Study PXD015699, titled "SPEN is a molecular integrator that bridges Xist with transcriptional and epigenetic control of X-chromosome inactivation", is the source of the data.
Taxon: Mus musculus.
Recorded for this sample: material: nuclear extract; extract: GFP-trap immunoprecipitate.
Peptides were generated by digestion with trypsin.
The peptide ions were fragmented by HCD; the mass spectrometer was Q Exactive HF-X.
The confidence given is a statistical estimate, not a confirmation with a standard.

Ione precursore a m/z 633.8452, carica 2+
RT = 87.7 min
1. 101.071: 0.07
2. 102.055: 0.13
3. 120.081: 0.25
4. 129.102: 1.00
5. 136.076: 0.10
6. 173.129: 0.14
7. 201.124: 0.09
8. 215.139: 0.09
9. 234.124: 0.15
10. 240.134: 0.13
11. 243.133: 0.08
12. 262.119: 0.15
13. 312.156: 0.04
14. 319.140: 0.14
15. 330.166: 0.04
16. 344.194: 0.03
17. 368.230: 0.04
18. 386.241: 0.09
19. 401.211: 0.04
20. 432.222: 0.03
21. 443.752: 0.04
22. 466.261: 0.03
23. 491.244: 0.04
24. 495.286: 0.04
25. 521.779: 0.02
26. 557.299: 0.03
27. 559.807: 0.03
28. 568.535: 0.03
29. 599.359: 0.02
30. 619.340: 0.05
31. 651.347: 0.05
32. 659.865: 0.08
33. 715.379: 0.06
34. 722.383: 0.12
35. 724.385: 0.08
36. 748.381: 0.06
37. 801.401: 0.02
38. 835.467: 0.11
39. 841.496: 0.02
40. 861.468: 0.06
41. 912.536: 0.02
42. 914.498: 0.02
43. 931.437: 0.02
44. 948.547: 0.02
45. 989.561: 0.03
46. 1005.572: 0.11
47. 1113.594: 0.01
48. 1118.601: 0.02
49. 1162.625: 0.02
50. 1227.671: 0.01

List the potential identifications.
1. NFGLIASFLER 99%

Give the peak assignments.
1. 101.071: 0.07 [?]
2. 102.055: 0.13 [E immonium]
3. 120.081: 0.25 [F immonium]
4. 129.102: 1.00 [?]
5. 136.076: 0.10 [?]
6. 173.129: 0.14 [?]
7. 201.124: 0.09 [?]
8. 215.139: 0.09 [?]
9. 234.124: 0.15 [a2]
10. 240.134: 0.13 [?]
11. 243.133: 0.08 [?]
12. 262.119: 0.15 [b2]
13. 312.156: 0.04 [?]
14. 319.140: 0.14 [b3]
15. 330.166: 0.04 [?]
16. 344.194: 0.03 [?]
17. 368.230: 0.04 [?]
18. 386.241: 0.09 [?]
19. 401.211: 0.04 [?]
20. 432.222: 0.03 [b4]
21. 443.752: 0.04 [?]
22. 466.261: 0.03 [y8-NH3++]
23. 491.244: 0.04 [?]
24. 495.286: 0.04 [?]
25. 521.779: 0.02 [?]
26. 557.299: 0.03 [?]
27. 559.807: 0.03 [?]
28. 568.535: 0.03 [?]
29. 599.359: 0.02 [?]
30. 619.340: 0.05 [?]
31. 651.347: 0.05 [y5]
32. 659.865: 0.08 [?]
33. 715.379: 0.06 [?]
34. 722.383: 0.12 [y6]
35. 724.385: 0.08 [?]
36. 748.381: 0.06 [?]
37. 801.401: 0.02 [?]
38. 835.467: 0.11 [y7]
39. 841.496: 0.02 [?]
40. 861.468: 0.06 [?]
41. 912.536: 0.02 [?]
42. 914.498: 0.02 [?]
43. 931.437: 0.02 [?]
44. 948.547: 0.02 [y8]
45. 989.561: 0.03 [?]
46. 1005.572: 0.11 [y9]
47. 1113.594: 0.01 [?]
48. 1118.601: 0.02 [?]
49. 1162.625: 0.02 [?]
50. 1227.671: 0.01 [?]

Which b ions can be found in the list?
b2, b3 and b4.

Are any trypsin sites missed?
The peptide contains none.

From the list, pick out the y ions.
y5, y6, y7, y8 and y9.

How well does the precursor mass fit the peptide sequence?
The error is -0.8 ppm relative to the theoretical m/z of 633.8457.